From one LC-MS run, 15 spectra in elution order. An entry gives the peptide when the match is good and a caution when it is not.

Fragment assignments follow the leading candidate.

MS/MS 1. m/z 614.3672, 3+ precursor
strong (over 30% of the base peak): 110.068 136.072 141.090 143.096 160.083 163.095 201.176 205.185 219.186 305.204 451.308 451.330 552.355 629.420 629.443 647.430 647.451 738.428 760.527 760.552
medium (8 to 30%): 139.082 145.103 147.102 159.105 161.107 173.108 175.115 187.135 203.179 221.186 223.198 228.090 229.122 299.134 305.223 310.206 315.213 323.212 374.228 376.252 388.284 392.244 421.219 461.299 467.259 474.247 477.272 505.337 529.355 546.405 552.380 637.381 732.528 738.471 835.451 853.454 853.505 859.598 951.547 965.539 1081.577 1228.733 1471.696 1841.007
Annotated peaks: 315.213 [b3-H2O++], 529.355 [b2-NH3+], 552.355 [y2+], 629.420 [b3-H2O+], 647.430 [b3+], 732.528 [a4+], 738.428 [y4+], 760.527 [b4+], 835.451 [y5-H2O+], 853.454 [y5+], 859.598 [b5+], 1081.577 [y7+]
Best match: K(itraq8)LTIVEDGETK(itraq8)
Reliability: 85%

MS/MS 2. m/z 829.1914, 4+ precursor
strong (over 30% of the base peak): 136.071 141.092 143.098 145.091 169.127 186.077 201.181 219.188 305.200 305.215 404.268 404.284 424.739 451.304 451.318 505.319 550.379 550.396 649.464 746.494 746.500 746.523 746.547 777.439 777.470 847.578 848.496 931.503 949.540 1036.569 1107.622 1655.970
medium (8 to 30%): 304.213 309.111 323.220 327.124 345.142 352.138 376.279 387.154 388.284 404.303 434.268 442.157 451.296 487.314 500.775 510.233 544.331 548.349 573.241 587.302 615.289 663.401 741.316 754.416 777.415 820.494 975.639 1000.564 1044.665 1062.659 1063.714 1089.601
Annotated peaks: 305.215 [whole tag], 345.142 [internal TEN], 376.279 [a1+], 404.284 [b1+], 451.296 [y6-NH3++], 451.318 [y1+], 487.314 [b2-H2O+], 505.319 [b2+], 550.379 [y2+], 649.464 [y3+], 663.401 [b4+], 746.500 [y4+], 777.439 [b5+], 931.503 [b7-H2O+], 949.540 [b7+], 1036.569 [b8+], 1062.659 [y8+], 1089.601 [b9-H2O+]
Best match: (itraq8)-VTTGNATSAN(deam)GSQQVDTENASGATPVVK(itraq8)
Reliability: 50%
Runners-up: (itraq8)-VTTGNATSANGSQQVDTENASGATPVVK(itraq8) via the M+1 peak (confidence 20%); (itraq8)-VTTGNATSANGSQQVDTEN(deam)ASGATPVVK(itraq8) (confidence 10%)

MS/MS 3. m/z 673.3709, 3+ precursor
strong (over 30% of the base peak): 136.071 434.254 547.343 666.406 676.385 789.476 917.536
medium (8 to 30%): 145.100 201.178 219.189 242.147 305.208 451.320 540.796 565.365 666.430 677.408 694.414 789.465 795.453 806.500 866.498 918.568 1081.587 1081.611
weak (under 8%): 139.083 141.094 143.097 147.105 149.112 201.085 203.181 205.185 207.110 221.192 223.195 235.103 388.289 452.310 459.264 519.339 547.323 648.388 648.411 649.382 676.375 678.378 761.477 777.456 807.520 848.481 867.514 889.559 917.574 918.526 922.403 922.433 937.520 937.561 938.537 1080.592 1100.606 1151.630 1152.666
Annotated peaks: 434.254 [b1+], 451.320 [y1+], 519.339 [a2+], 547.343 [b2+], 565.365 [y2+], 648.388 [a3+], 649.382 [y3-NH3+], 666.406 [y3+], 676.385 [b3+], 761.477 [a4+], 777.456 [y4-H2O+], 789.465 [b4+], 795.453 [y4+], 848.481 [y5-H2O+], 866.498 [y5+], 917.536 [b5+], 937.520 [y6+], 1080.592 [b6+], 1081.587 [b6+ isotope], 1100.606 [y7+], 1151.630 [b7+]
Best match: (itraq8)-ELELQYAAETNK(itraq8) via the M+1 peak
Reliability: 90%

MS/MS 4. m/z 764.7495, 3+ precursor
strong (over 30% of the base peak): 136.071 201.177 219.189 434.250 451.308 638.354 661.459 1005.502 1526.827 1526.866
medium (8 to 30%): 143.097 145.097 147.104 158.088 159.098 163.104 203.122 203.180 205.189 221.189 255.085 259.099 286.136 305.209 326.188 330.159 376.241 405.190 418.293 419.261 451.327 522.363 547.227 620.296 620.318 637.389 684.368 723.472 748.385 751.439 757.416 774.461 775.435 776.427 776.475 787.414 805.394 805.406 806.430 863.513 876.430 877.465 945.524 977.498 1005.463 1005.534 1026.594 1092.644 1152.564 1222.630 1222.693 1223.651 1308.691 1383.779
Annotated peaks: 451.327 [y1+], 620.318 [b3+], 661.459 [y3+], 748.385 [b4+], 776.475 [y4+], 805.394 [b5+], 876.430 [b6+], 1005.463 [b7+], 1026.594 [y6+], 1152.564 [b8+], 1526.827 [y11-NH3+]
Best match: (itraq8)-AEDQGAEFISYDPIK(itraq8) via the M+1 peak
Reliability: 98%

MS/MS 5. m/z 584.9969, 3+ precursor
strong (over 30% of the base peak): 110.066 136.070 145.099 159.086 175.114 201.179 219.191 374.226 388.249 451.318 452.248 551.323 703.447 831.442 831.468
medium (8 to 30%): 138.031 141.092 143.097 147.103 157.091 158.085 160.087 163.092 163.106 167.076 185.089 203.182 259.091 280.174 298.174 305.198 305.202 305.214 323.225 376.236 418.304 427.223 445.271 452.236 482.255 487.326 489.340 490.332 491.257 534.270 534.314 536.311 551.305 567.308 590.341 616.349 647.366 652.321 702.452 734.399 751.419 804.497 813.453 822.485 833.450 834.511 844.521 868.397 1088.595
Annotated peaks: 305.214 [whole tag], 452.248 [b1+], 487.326 [b2-CH4SO+], 534.270 [y4+], 551.323 [b2+], 647.366 [y5+], 734.399 [y6+], 751.419 [b4+], 813.453 [y7-H2O+], 822.485 [b5+], 831.442 [y7+], 1088.595 [y10+]
Best match: (itraq8)-M(ox)VISAVPSIEMVR via the M+1 peak
Reliability: 99%

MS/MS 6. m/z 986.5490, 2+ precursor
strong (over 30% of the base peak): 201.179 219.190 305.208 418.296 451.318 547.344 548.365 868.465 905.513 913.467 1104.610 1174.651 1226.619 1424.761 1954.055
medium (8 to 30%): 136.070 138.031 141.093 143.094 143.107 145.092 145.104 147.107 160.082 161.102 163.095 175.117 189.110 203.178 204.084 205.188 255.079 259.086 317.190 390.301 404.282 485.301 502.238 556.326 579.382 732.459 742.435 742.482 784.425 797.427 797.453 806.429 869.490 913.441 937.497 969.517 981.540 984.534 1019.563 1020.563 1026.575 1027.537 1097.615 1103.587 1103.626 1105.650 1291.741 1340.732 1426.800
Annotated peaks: 175.117 [y1+], 390.301 [a1+], 418.296 [b1+], 547.344 [b2+], 556.326 [y6+], 797.427 [b4+], 806.429 [y8+], 868.465 [b5+], 1103.587 [y11+]
Best match: (itraq8)-IESYAPSLSYAPVGGR via the M+1 peak
Reliability: 70%

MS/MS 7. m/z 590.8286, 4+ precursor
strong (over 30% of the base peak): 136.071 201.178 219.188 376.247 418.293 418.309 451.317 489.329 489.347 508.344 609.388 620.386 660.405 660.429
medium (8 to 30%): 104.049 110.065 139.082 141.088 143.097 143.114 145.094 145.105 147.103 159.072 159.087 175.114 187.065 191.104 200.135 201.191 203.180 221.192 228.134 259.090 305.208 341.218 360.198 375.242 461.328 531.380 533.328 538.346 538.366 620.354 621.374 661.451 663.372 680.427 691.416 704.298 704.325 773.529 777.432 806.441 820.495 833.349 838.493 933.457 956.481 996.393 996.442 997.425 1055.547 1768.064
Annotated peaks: 228.134 [internal GIG], 376.247 [b1+], 451.317 [y1+], 489.329 [b2+], 508.344 [y2+], 609.388 [y3+], 620.386 [b3+], 680.427 [y4+], 691.416 [b4+], 806.441 [b5+], 820.495 [y6-H2O+], 838.493 [y6+]
Best match: (itraq8)-AIMAN(deam)AGSSLMGIGTATGK(itraq8)
Reliability: 95%

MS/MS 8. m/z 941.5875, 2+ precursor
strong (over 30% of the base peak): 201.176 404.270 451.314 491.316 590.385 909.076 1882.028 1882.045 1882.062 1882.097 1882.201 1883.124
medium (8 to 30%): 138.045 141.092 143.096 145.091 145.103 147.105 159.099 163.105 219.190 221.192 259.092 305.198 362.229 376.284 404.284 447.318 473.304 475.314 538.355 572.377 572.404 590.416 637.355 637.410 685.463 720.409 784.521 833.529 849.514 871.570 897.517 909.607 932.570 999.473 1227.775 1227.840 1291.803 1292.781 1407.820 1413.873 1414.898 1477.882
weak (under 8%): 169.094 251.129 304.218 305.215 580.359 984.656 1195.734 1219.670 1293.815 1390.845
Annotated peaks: 305.215 [whole tag], 376.284 [a1+], 404.284 [b1+], 451.314 [y1+], 473.304 [b2-H2O+], 491.316 [b2+], 572.377 [b3-H2O+], 580.359 [y2+], 590.385 [b3+], 871.570 [b6+], 897.517 [y5+], 909.076 [parent-CH4SO++], 932.570 [parent-NH3++], 984.656 [b7+], 1227.775 [y9-CH4SO+], 1390.845 [y10+], 1413.873 [y11-CH4SO+], 1477.882 [y11+]
Best match: (itraq8)-VSVPALLIM(ox)GEK(itraq8) via the M+1 peak
Reliability: 99%

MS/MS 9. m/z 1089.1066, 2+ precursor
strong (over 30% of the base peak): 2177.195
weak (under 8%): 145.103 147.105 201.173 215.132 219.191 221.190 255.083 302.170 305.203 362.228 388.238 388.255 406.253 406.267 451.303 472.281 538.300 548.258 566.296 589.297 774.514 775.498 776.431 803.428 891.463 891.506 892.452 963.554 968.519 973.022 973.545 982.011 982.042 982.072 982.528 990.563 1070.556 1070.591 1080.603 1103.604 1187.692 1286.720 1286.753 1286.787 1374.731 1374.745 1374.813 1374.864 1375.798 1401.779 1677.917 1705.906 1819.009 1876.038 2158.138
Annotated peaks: 302.170 [y3+], 406.267 [b1+], 472.281 [y5+], 538.300 [a2+], 566.296 [b2+], 776.431 [b4+], 803.428 [y8+], 891.463 [b5+], 973.022 [b15-H2O++], 982.011 [b15++], 1103.604 [b7+], 1286.720 [y12+], 1374.731 [b9+], 1705.906 [b12+], 1819.009 [b13+], 1876.038 [b14+]
Best match: (itraq8)-TC(cam)PLDVIRDPSFIGSPV
Reliability: 90%

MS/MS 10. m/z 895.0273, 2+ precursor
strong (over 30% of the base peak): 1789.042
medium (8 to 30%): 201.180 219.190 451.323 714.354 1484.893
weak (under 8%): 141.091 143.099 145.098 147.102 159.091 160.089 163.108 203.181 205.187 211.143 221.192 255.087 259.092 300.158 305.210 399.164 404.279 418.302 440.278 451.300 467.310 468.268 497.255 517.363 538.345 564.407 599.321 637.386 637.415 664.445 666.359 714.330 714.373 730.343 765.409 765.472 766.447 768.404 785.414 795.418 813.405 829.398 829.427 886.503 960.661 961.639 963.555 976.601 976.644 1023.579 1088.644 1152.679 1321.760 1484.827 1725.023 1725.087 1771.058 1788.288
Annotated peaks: 159.091 [imm. W], 440.278 [y4++], 451.323 [y1+], 468.268 [b1+], 538.345 [y6++], 599.321 [b2+], 714.354 [b3+], 785.414 [a4+], 813.405 [b4+], 886.503 [parent-NH3++], 976.601 [y5+], 1321.760 [y8+]
Best match: (itraq8)-YMDVPILW(ox)K(itraq8)
Reliability: 25%
Runners-up: (itraq8)-YMDVP(ox)ILWK(itraq8) (confidence 20%)

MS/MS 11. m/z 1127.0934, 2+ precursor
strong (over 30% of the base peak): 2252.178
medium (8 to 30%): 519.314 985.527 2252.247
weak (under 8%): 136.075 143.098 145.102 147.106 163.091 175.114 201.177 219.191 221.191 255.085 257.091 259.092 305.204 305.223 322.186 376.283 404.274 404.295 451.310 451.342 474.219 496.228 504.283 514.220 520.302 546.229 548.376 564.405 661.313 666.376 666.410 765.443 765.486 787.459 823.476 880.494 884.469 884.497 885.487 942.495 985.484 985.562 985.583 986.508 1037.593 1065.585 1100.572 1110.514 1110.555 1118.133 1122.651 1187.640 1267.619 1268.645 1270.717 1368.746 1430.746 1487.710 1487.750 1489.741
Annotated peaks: 376.283 [a1+], 404.274 [b1+], 504.283 [y4+], 519.314 [b2+], 666.376 [b3+], 765.443 [b4+], 884.469 [y7+], 985.527 [y8+], 1065.585 [b7+], 1267.619 [b9+], 1487.710 [y13+]
Best match: (itraq8)-VDFVGGWSDTPPWSIER via the M+1 peak
Reliability: 99%

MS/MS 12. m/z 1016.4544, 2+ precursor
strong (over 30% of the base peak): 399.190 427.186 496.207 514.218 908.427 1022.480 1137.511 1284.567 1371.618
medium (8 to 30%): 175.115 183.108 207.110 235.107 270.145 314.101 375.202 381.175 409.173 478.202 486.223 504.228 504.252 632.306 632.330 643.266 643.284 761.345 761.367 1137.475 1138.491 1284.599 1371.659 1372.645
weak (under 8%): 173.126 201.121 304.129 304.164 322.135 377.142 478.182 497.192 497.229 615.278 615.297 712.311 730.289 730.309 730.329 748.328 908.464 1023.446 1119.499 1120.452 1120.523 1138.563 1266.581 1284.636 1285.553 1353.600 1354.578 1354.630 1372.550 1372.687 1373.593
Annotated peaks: none made
Best match: unassigned

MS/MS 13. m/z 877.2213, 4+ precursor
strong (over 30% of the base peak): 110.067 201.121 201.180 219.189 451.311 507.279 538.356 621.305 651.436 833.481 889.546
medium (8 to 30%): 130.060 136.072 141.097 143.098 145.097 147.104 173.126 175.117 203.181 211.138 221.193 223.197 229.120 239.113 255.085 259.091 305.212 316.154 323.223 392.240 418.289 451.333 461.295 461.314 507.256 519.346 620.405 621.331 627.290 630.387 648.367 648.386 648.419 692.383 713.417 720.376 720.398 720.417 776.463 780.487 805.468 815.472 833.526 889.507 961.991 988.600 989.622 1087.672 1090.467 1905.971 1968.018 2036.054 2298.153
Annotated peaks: 305.212 [whole tag], 316.154 [internal DSL], 392.240 [b1+], 451.311 [y1+], 507.279 [b2+], 538.356 [y2+], 621.305 [b3+], 651.436 [y3+], 720.376 [b4+], 780.487 [y4+], 805.468 [a5+], 815.472 [b5-H2O+], 833.481 [b5+]
Best match: (itraq8)-SN(deam)NVIPQFHSNYTDLFDSLDIELSK(itraq8)
Reliability: 80%
Runners-up: (itraq8)-SNN(deam)VIPQFHSNYTDLFDSLDIELSK(itraq8) (confidence 10%)

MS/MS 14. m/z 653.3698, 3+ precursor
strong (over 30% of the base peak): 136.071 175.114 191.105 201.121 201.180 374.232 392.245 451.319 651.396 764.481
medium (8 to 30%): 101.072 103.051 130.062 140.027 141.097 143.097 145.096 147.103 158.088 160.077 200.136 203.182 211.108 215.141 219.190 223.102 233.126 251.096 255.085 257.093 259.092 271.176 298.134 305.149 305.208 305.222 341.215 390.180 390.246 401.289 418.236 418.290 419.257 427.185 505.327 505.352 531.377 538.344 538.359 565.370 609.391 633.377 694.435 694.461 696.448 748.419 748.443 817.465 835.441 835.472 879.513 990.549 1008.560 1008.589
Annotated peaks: 101.072 [imm. Q], 271.176 [y2-NH3+], 392.245 [b1+], 401.289 [y3+], 505.327 [b2+], 633.377 [b3+], 748.419 [b4+], 764.481 [y6+], 835.441 [b5+]
Best match: (itraq8)-SIQDSLEDISYLLR via the M+2 peak
Reliability: 70%

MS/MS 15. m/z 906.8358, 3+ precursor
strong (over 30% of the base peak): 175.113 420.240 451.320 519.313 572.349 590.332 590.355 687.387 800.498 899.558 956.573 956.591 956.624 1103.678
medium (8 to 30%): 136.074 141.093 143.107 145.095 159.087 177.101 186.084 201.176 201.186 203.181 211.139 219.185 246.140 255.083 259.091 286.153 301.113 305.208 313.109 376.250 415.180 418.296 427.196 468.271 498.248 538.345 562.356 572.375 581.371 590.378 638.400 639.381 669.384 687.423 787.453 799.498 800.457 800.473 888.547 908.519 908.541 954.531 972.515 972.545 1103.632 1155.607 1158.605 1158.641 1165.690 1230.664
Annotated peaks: 301.113 [internal N(deam)GQ], 420.240 [b1+], 519.313 [b2+], 562.356 [a3+], 572.349 [y5+], 590.355 [b3+], 669.384 [b4-H2O+], 687.387 [b4+], 800.473 [b5+], 899.558 [b6+], 956.573 [b7+], 972.515 [y8+], 1103.632 [b8+], 1158.605 [y10+]
Best match: (itraq8)-DVAPLVGFLASDAGEWVN(deam)GQVIR
Reliability: 98%

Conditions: Organism(s): Arachis hypogaea. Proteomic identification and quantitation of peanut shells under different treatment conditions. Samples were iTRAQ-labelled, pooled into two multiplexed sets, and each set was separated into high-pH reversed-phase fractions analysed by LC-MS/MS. Conditions of this sample: run type: fraction series; material: shell; extract: high-pH reversed-phase peptide fraction; itraq channels: mixed treatment conditions. Cleaved with trypsin. Acquired on TripleTOF 5600.